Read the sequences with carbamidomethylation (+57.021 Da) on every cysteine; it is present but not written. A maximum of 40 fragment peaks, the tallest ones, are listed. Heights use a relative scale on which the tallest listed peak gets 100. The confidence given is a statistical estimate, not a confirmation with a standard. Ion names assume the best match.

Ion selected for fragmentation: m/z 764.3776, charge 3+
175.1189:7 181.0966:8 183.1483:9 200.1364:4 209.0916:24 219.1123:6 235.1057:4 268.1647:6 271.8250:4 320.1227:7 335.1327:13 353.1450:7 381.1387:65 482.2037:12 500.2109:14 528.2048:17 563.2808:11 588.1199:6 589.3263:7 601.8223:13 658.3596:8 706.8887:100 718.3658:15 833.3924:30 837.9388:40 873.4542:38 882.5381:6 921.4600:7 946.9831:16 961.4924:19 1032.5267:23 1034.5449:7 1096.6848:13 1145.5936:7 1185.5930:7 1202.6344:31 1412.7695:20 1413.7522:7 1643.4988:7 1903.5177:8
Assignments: 175.1189 y1 +R; 589.3263 y5; 718.3658 y6 +E; 833.3924 y7 +D; 961.4924 y8 +K; 1032.5267 y9 +A; 1145.5936 y10 +L; 1202.6344 y11 +G; 601.8223 y11^2; 658.3596 y12^2 +L; 1412.7695 y13 +P; 706.8887 y13^2; 837.9388 y15^2 +FD; 873.4542 y16^2 +A; 946.9831 y17^2 +F; 1185.5930 y11-NH3; 209.0916 b2-H2O; 381.1387 b4-H2O; 528.2048 b5-H2O; 219.1123 int(FA); 268.1647 int(PLG); 320.1227 int(GDF)
Rank 1: EPGDFAFDPLGLAKDEATLER, probability 99%
Modifications: none
Calculated monoisotopic mass: 2290.1117 Da
Matched intensity: 77%
Cleavages seen: 13 of 20
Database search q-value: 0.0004
Measured neutral mass: 2290.111 Da
Stretches of unproven order: E1-D4, F7-D8, A17-E20

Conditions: Experimental condition: organism: bacterioplankton community (unclassified bacteria); material: seawater, 0.2-3 µm filter fraction (free-living bacteria); setting: coastal North Sea, 1 m depth, spring phytoplankton bloom; time: sampling day 7; time of day: 9 pm (late); fraction: gel slice 19. Protease for the digest: trypsin. Which instrument and fragmentation? Q Exactive and HCD.